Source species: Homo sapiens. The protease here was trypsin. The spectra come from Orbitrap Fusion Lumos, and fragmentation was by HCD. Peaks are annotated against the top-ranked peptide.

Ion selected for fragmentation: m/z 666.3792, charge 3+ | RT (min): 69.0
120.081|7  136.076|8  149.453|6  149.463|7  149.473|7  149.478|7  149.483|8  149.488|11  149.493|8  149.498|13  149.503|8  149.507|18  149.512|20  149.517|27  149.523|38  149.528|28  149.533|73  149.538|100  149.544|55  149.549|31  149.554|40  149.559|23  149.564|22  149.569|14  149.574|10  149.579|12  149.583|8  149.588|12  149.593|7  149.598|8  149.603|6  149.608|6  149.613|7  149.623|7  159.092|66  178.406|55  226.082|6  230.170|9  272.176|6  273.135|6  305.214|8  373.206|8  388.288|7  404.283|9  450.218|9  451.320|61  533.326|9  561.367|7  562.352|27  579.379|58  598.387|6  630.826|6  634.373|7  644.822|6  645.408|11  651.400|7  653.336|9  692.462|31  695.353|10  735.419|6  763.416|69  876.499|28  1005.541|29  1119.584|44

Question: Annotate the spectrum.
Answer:
159.092: immonium W
305.214: tag ion
404.283: b1
451.320: y1
533.326: b2
561.367: y2-H2O
562.352: y2-NH3
579.379: y2
634.373: b3
692.462: y3
735.419: a4
763.416: b4
876.499: b5
1005.541: b6
1119.584: b7

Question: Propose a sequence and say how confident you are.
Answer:
1) [TMTpro]-VETEIENWIQK[TMTpro] - confident